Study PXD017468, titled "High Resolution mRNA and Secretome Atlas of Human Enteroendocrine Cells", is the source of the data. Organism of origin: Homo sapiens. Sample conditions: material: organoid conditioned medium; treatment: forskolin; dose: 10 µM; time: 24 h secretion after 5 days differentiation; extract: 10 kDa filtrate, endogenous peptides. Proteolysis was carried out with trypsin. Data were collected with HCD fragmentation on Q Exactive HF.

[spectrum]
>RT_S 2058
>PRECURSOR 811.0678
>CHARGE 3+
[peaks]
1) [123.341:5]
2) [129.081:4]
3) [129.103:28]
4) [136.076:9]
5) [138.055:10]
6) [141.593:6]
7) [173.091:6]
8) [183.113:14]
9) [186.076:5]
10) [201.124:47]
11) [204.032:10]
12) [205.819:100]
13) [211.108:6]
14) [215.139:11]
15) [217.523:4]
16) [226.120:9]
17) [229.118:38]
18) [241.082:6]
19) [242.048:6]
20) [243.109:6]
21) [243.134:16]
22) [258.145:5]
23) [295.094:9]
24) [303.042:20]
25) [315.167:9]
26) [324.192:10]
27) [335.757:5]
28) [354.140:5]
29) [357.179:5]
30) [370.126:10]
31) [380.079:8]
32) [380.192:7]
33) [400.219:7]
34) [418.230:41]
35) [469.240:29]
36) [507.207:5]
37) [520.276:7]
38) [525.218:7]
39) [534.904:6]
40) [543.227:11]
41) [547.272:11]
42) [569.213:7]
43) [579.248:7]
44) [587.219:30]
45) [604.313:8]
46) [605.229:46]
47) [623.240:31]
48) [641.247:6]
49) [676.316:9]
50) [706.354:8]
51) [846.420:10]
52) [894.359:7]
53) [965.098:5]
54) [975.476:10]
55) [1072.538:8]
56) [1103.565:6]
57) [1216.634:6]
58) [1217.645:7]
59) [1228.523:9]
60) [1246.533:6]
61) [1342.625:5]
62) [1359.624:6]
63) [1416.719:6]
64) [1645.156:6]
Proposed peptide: EVLENQSSQAELKEAVEEPSSK (fairly high, 90%)
Formula: C101H167N27O42 | Monoisotopic mass: 2430.1762 Da | Share of listed intensity explained: 29% | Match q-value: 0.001 | Neutral mass: 2430.182 Da | Termini: one end was not made by the enzyme | Order taken from the database: E1-V2, L3-Q9, A10-E11, K13-E14, A15-V16, P19-K22
Annotated peaks:
mz,ion
201.124,a_2
418.230,y_4
229.118,b_2
129.103,y_1-H2O
547.272,y_5
324.192,b_3-H2O
846.420,y_8
676.316,y_6
1217.645,y_11 isotope
400.219,y_4-H2O
1103.565,y_10
1216.634,y_11
211.108,b_2-H2O
1416.719,y_13
357.179,internal LEN